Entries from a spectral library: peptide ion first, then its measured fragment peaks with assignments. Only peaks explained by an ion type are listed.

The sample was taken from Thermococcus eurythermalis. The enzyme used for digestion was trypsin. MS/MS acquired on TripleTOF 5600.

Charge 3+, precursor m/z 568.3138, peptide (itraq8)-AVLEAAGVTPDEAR
(158.091, 12) (y1-NH3)|(175.117, 19) (y1)|(213.087, 9) (internal PD)|(243.132, 13) (internal LE)|(246.156, 24) (y2)|(305.211, 9) (tag ion)|
(375.198, 29) (y3)|(376.244, 90) (b1)|(475.315, 100) (b2)|(490.228, 13) (y4)|(570.251, 11) (y5-NH3)|(587.276, 51) (y5)|
(588.396, 50) (b3)|(688.324, 30) (y6)|(717.442, 56) (b4)|(788.486, 12) (b5)|(844.413, 33) (y8)|(915.450, 13) (y9)|
(916.539, 16) (b7)
Estimated probability: 99%

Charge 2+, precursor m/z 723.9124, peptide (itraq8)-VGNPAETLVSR
(175.119, 4) (y1)|(245.124, 1) (y2-NH3)|(262.152, 2) (y2)|(298.140, 2) (internal PAE)|(376.284, 4) (a1)|(404.279, 16) (b1)|
(461.302, 3) (b2)|(575.346, 16) (b3)|(704.393, 2) (y6)|(872.487, 19) (b6)|(955.511, 2) (b7-H2O)|(986.530, 5) (y9)|
(1043.549, 34) (y10)|(1086.613, 2) (b8)|(1446.822, 100) (parent)
Estimated probability: 99%

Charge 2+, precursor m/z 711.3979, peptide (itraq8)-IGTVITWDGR
(175.119, 4) (y1)|(232.139, 45) (y2)|(390.298, 5) (a1)|(418.293, 23) (b1)|(475.308, 4) (b2)|(634.292, 7) (y5)|
(675.429, 6) (b4)|(747.382, 8) (y6)|(788.506, 5) (b5)|(846.440, 4) (y7)|(947.487, 5) (y8)|(1004.513, 49) (y9)|
(1190.677, 4) (b8)|(1421.799, 100) (parent)
Estimated probability: 90%

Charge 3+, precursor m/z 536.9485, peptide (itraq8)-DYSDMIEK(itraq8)
(104.052, 7) (immonium M)|(136.074, 9) (immonium Y)|(305.209, 4) (tag ion)|(420.237, 46) (b1)|(451.316, 21) (y1)|(555.304, 6) (a2)|
(562.347, 11) (y2-H2O)|(580.359, 28) (y2)|(583.299, 10) (b2)|(642.332, 2) (a3)|(652.328, 4) (b3-H2O)|(670.337, 7) (b3)|
(693.444, 6) (y3)|(767.351, 5) (b4-H2O)|(785.358, 100) (b4)|(888.407, 5) (a5)|(916.400, 17) (b5)
Estimated probability: 99%